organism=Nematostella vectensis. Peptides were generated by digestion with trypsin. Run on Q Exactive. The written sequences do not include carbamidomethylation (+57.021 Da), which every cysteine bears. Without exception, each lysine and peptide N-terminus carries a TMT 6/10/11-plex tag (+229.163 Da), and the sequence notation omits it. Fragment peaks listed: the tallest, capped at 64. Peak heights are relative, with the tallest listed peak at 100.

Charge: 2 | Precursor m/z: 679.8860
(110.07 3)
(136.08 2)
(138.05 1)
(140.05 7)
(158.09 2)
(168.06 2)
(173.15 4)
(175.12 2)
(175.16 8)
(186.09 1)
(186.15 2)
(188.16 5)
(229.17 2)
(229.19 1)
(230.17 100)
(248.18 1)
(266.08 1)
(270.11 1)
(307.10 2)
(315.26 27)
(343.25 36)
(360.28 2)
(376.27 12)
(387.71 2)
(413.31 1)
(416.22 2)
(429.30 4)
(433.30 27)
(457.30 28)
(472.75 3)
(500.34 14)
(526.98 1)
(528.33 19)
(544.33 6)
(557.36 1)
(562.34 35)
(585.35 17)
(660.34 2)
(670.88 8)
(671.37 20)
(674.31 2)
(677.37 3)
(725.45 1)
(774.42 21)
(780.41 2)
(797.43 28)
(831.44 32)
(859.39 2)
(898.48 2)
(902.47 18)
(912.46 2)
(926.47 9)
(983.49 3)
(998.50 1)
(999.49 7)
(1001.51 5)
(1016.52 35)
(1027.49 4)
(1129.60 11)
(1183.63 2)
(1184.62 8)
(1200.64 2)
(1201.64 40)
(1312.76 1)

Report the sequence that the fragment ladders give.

Since the precursor at m/z 679.8860 has charge 2+, its neutral mass is 1357.757 Da.

y series, read from the C-terminus, starting from water plus a proton (19.018):
y1 376.27: +357.25 = K(+229.16)
y2 433.30: +57.03 = G
y3 562.34: +129.04 = E
y4 677.37: +115.03 = D
y5 774.42: +97.05 = P
y6 831.44: +57.02 = G
y7 902.47: +71.03 = A
y8 1016.52: +114.05 = N
From: last y ion; to: whole peptide (MH+); difference: 342.24 = L/I with the terminal +229.16

b series from the N-terminal end, starting value H+ (1.007):
b1 343.25: +342.24 = L/I with the terminal +229.16
b2 457.30: +114.05 = N
b3 528.33: +71.03 = A
b4 585.35: +57.02 = G
b6 797.43: +212.08 = tentatively D + P, order unknown
b7 926.47: +129.04 = E
b8 983.49: +57.02 = G
Final b -> MH+ less water: 357.26 = K(+229.16)

Matched peptide: INAGPDEGK. Calculated mass: 1357.761 Da. The mass differences alone cannot distinguish L from I.

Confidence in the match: 0.99
Fragment matches:
158.09: internal NA-CO
186.09: internal NA
230.17: intact tag
270.11: internal GPD
315.26: a1
343.25: b1
376.27: y1
387.71: y5²⁺
416.22: y6²⁺
429.30: a2
433.30: y2
457.30: b2
500.34: a3
528.33: b3
544.33: y3-H2O
557.36: a4
562.34: y3
585.35: b4
660.34: y4-NH3
670.88: prec-H2O²⁺
671.37: prec-NH3²⁺
677.37: y4
774.42: y5
780.41: b6-NH3
797.43: b6
831.44: y6
898.48: a7
902.47: y7
926.47: b7
983.49: b8
998.50: y8-H2O
999.49: y8-NH3
1016.52: y8